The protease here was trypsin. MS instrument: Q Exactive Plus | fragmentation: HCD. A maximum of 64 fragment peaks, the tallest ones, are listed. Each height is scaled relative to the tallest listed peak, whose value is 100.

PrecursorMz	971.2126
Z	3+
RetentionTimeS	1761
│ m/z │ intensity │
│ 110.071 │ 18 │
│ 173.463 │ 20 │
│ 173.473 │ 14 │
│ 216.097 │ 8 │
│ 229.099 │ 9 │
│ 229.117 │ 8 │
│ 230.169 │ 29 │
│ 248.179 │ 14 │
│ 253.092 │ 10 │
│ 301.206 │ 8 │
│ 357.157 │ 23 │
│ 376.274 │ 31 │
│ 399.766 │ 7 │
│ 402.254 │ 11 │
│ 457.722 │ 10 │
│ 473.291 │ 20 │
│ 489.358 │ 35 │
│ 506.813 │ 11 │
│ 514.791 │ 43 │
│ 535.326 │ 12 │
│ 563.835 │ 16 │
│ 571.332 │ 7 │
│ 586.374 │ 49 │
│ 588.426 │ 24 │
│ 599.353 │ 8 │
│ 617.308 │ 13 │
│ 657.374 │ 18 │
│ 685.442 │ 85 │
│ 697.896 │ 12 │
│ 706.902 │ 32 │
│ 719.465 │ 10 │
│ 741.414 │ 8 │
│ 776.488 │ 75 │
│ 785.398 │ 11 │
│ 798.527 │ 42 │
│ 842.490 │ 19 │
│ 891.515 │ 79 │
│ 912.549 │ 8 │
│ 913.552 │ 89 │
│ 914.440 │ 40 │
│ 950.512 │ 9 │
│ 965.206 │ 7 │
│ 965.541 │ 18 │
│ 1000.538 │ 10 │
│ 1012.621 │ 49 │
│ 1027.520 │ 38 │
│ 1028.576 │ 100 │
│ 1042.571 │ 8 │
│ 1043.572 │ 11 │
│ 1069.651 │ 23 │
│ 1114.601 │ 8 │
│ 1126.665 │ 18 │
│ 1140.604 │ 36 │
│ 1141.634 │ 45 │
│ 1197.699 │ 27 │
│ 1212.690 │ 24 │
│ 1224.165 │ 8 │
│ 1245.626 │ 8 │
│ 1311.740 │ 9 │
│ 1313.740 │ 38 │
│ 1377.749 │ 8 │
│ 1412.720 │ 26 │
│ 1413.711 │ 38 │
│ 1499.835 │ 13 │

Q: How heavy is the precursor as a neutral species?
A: Take the m/z, subtract 1.00728, multiply what remains by 3, and you get 2910.616 Da.

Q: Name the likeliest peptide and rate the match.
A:
  (tmt)-ATALVIDVGGANTSVTAIHDGMVLK(tmt) (prob. 99%)

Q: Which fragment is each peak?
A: 110.07 [imm H], 216.10 [int(NT)], 229.12 [int(ID)], 230.17 [cleaved tag], 253.09 [int(HD)], 301.21 [b1], 376.27 [y1], 402.25 [b2], 473.29 [b3], 489.36 [y2], 514.79 [y7^2+], 571.33 [y8^2+], 586.37 [b4], 588.43 [y3], 657.37 [y10^2+], 685.44 [b5], 697.90 [y11-18^2+], 706.90 [y11^2+], 719.47 [y4], 741.41 [y12-18^2+], 776.49 [y5], 798.53 [b6], 891.52 [y6], 913.55 [b7], 950.51 [y17^2+], 965.21 [precursor-18^3+], 965.54 [precursor-17^3+], 1012.62 [b8], 1028.58 [y7], 1069.65 [b9], 1126.67 [b10], 1197.70 [b11], 1212.69 [y9], 1311.74 [b12], 1313.74 [y10], 1499.84 [b14]

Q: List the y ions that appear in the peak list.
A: y1, y2, y3, y4, y5, y6, y7, y8, y9, y10, y11 and y17.

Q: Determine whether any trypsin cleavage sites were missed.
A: Zero missed sites.

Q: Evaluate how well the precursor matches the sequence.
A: With a calculated m/z of 971.2158, the error comes to -3.2 ppm.